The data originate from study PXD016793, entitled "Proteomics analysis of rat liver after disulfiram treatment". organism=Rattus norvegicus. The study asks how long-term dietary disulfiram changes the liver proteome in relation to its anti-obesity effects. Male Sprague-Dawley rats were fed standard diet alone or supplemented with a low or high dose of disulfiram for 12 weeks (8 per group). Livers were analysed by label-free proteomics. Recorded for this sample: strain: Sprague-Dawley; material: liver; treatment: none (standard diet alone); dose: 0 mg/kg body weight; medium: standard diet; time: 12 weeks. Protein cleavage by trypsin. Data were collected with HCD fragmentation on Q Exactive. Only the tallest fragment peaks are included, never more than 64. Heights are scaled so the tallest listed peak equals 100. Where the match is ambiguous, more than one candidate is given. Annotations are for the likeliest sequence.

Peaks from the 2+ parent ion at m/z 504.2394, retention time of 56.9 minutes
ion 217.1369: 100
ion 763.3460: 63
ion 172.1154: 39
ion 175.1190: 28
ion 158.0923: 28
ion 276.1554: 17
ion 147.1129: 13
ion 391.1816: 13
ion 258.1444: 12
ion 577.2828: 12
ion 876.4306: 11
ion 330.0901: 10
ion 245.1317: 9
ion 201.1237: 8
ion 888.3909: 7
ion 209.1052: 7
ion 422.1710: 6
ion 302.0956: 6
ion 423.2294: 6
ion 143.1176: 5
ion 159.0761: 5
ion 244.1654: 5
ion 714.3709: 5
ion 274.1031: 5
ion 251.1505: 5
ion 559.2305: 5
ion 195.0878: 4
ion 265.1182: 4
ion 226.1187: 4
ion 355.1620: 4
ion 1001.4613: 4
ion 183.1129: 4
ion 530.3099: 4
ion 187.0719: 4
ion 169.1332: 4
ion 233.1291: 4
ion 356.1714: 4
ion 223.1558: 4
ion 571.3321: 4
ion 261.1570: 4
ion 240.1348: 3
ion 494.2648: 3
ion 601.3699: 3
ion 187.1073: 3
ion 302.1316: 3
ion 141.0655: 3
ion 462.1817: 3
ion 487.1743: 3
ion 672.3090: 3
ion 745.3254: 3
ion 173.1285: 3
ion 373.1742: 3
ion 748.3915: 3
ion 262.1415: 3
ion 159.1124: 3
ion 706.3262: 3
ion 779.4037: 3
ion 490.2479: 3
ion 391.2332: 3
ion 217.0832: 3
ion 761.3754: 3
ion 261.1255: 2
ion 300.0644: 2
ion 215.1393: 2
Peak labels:
y1	147.1129
y2	276.1554
y3	391.1816
y4	490.2479
y5	577.2828
y6	706.3262
y7	763.3460
y8	876.4306
b2	245.1317
y2-H2O	258.1444
y3-H2O	373.1742
a2	217.1369
internal GE-CO	159.0761
internal SV-CO	159.1124
internal GE	187.0719
internal SV	187.1073
internal ES	217.0832
internal GES	274.1031
Likeliest peptide: MIGESVDEK (0.99)
Modifications: none
Share of listed intensity explained: 50%
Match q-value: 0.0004
Neutral mass: 1006.464 Da
Peptide ends: one end was not made by the enzyme
Order not shown by the fragments: none